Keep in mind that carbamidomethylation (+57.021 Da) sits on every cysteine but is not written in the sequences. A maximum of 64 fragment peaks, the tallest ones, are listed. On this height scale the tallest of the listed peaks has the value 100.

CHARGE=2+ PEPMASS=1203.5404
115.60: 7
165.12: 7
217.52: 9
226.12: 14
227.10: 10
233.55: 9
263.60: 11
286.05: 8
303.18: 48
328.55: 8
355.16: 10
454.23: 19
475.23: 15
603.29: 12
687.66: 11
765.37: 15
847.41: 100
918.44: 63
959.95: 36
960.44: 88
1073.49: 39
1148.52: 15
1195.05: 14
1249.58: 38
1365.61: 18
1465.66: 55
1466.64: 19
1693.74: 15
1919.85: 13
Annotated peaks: {"303.18": "y2", "475.23": "y4", "603.29": "y5", "847.41": "y7", "918.44": "y8", "1148.52": "y10", "1249.58": "y11", "1465.66": "y13", "1693.74": "y15", "959.95": "y17++", "226.12": "int(PQ)", "227.10": "int(PE)", "355.16": "int(EPQ)", "454.23": "int(PQEV)"}
Proposed peptides: {"SSSPEPQEVTDTTEAPFQGDQR": 0.90}
Chemical formula: C99H152N28O42
Calculated monoisotopic mass: 2405.0619 Da
Precursor mass error: +1.8 ppm
Matched intensity: 62%
Cleavages seen: 10 of 21
Order taken from the database: S1-E5, P6-Q7, E8-V9, T10-D11, T13-E14, P16-F17, G19-D20, Q21-R22

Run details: organism=Homo sapiens. Fragmentation: HCD.